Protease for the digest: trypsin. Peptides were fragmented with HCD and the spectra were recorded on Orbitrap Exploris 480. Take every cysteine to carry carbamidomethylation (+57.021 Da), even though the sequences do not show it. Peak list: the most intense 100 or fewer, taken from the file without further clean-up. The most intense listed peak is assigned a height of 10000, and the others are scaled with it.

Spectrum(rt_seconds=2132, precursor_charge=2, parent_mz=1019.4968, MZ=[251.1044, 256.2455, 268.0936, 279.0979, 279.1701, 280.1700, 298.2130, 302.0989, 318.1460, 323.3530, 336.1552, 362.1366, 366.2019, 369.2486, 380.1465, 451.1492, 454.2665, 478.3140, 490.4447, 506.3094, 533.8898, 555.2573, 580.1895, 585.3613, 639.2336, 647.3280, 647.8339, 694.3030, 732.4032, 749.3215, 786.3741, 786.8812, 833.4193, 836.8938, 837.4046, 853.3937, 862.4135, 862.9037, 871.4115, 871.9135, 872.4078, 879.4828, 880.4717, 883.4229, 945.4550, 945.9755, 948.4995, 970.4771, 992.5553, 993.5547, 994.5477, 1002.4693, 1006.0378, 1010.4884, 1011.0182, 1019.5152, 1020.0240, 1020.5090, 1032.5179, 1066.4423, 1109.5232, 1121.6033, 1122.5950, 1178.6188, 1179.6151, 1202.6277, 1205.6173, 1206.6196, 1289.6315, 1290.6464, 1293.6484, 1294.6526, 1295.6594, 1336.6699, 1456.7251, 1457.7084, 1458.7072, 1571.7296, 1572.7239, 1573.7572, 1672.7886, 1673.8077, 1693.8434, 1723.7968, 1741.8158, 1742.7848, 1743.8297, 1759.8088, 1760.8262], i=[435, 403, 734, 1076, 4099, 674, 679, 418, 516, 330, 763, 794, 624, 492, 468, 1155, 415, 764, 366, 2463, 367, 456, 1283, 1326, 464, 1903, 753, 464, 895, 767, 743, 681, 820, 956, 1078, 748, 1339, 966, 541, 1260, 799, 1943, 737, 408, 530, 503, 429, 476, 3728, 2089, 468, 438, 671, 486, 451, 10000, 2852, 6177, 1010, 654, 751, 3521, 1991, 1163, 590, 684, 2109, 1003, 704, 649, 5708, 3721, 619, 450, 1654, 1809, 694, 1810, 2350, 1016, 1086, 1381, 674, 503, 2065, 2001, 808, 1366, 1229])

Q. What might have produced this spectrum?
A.
- AILAHPEFIEGDYDTSFL (confidence 0.99)

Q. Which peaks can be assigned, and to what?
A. DY-CO internal at 251.1044; DY internal at 279.0979; y2 at 279.1701; b3 at 298.2130; EGD internal at 302.0989; TSF-H2O internal at 318.1460; TSF internal at 336.1552; YDT-H2O internal at 362.1366; y3 at 366.2019; b4 at 369.2486; YDT internal at 380.1465; GDYD internal at 451.1492; a5 at 478.3140; b5 at 506.3094; b12++ at 647.3280; b12++ isotope at 647.8339; b7 at 732.4032; b14++ at 786.3741; b14++ isotope at 786.8812; b15++ at 836.8938; b16-H2O++ at 871.4115; b8 at 879.4828; b9 at 992.5553; b9 isotope at 993.5547; prec-H2O++ at 1010.4884; b10 at 1121.6033; b11 at 1178.6188; b11 isotope at 1179.6151; b12 at 1293.6484; b12 isotope at 1294.6526; b12 2nd isotope at 1295.6594; b13 at 1456.7251; b14 at 1571.7296; b14 isotope at 1572.7239; b15 at 1672.7886; b16-H2O at 1741.8158; b16 at 1759.8088; b16 isotope at 1760.8262